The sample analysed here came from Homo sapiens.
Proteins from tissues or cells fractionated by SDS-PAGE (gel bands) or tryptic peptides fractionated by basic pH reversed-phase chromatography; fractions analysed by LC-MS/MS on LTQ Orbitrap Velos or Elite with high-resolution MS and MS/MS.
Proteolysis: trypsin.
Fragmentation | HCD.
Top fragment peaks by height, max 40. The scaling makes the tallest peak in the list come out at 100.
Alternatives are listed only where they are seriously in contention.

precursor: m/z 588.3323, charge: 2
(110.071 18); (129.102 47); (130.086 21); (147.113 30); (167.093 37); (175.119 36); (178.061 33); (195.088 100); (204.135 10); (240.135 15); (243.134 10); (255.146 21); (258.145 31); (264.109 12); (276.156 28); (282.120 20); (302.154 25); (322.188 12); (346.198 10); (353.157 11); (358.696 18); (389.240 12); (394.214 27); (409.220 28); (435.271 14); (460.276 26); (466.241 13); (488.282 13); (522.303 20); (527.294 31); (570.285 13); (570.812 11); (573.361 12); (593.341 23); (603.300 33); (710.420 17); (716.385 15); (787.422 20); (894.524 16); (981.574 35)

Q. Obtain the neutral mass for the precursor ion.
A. Using (m/z − 1.00728) × 2, the mass is 1174.650 Da.

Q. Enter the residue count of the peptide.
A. Its length is 11 residues.

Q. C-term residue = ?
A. Lysine, written K.

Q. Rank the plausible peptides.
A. GHSALHIAIEK [0.99]

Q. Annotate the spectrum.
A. 110.071 [imm. H]; 129.102 [y1-H2O]; 130.086 [y1-NH3]; 147.113 [y1]; 167.093 [a2]; 195.088 [b2]; 243.134 [int IE]; 258.145 [y2-H2O]; 264.109 [b3-H2O]; 276.156 [y2]; 282.120 [b3]; 302.154 [b6++]; 322.188 [int ALH]; 353.157 [b4]; 358.696 [b7++]; 389.240 [y3]; 394.214 [b8++]; 409.220 [int HSAL]; 435.271 [int ALHI]; 460.276 [y4]; 466.241 [b5]; 573.361 [y5]; 603.300 [b6]; 710.420 [y6]; 716.385 [b7]; 787.422 [b8]; 981.574 [y9]